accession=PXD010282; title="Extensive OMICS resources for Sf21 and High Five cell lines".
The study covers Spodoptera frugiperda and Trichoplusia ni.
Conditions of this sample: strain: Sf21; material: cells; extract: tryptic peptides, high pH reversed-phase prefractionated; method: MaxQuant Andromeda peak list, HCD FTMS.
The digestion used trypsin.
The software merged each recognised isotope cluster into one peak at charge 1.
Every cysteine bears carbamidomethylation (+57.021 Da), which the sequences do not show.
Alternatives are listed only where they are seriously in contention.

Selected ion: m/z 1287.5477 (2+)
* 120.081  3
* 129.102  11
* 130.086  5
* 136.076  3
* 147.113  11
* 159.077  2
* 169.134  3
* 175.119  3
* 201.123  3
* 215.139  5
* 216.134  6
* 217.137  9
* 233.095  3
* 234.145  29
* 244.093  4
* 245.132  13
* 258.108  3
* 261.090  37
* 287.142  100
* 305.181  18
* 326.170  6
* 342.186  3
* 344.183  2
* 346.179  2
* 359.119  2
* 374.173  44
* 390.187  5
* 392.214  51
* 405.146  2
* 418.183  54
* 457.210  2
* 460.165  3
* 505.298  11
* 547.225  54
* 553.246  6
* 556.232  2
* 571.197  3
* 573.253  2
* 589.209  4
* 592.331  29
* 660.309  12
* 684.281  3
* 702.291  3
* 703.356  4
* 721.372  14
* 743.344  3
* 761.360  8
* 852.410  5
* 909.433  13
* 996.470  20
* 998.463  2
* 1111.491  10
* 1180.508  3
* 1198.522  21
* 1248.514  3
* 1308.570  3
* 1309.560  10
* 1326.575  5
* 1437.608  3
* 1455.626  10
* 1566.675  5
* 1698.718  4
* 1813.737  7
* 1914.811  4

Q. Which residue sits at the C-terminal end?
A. Residue: lysine (K).

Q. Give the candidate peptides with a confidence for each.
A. [+42.0106]-MLMELTDDQEQSDSGMESLSASK
Posterior probability: 99%

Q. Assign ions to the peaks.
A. y(1)+ 147.113, y(2)+ 234.145, y(3)+ 305.181, y(4)+ 392.214, y(5)+ 505.298, y(6)+ 592.331, y(7)+ 721.372, y(8)+ 852.410, y(9)+ 909.433, y(10)+ 996.470, y(11)+ 1111.491, y(12)+ 1198.522, y(13)+ 1326.575, y(14)+ 1455.626, y(16)+ 1698.718, y(17)+ 1813.737, b(2)+ 287.142, b(3)+ 418.183, b(4)+ 547.225, b(5)+ 660.309, b(6)+ 761.360, b(10)+ 1248.514, y(1)-H2O+ 129.102, y(1)-NH3+ 130.086, y(2)-H2O+ 216.134, y(7)-H2O+ 703.356, y(12)-H2O+ 1180.508, y(13)-H2O+ 1308.570, y(13)-NH3+ 1309.560, y(14)-H2O+ 1437.608, b(6)-H2O+ 743.344, a(3)+ 390.187, SA internal 159.077, SL internal 201.123, LT internal 215.139, LM-CO internal 217.137, ME-CO internal 233.095, DQ internal 244.093, LM internal 245.132, QE internal 258.108, ME internal 261.090, ELT-H2O internal 326.170, ELT internal 344.183, DDQ internal 359.119, LME internal 374.173, SGME internal 405.146, TDDQ internal 460.165

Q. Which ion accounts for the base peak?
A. That's b(2)+ at m/z 287.142, in other words the first 2 residues (ML), charge 1+.

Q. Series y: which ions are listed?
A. y1, y2, y3, y4, y5, y6, y7, y8, y9, y10, y11, y12, y13, y14, y16 and y17.

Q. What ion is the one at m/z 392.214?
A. m/z 392.214 is identified as y(4)+, representing the last 4 residues (SASK), charge 1+.

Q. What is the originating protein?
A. Mitochondrial import receptor subunit TOM22 homolog (LOC118269313, A0A2H1WQ16, Spodoptera frugiperda), residues 1 to 23.